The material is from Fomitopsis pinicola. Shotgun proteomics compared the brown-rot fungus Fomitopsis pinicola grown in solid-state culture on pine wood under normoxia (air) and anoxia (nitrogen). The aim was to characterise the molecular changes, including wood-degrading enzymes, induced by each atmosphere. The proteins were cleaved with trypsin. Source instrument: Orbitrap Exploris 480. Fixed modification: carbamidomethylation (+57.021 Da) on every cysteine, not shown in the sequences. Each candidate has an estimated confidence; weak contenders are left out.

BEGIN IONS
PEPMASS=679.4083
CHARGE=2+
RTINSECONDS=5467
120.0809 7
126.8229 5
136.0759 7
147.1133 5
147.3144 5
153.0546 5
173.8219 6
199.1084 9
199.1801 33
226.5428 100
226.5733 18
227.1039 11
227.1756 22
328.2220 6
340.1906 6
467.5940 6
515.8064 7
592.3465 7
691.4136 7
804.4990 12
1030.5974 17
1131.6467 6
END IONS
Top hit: LITPEIVFNAIK
Match confidence: high, 99%
PTMs: none
Chemical formula: C65H108N14O17
Precursor error: +0.3 ppm
Share of listed intensity explained: 49%
Bonds covered: 6 of 11
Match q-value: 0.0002
Measured neutral mass: 1356.802 Da
Residues whose order the peaks leave open: P4-E5, F8-I11
Fragment ions:
mz,ion
120.08,imm(F)
147.11,y1
199.11,internal-TP
199.18,a2
227.10,internal-PE
227.18,b2
328.22,b3
515.81,y9 2+
592.35,y5
691.41,y6
804.50,y7
1030.60,y9
1131.65,y10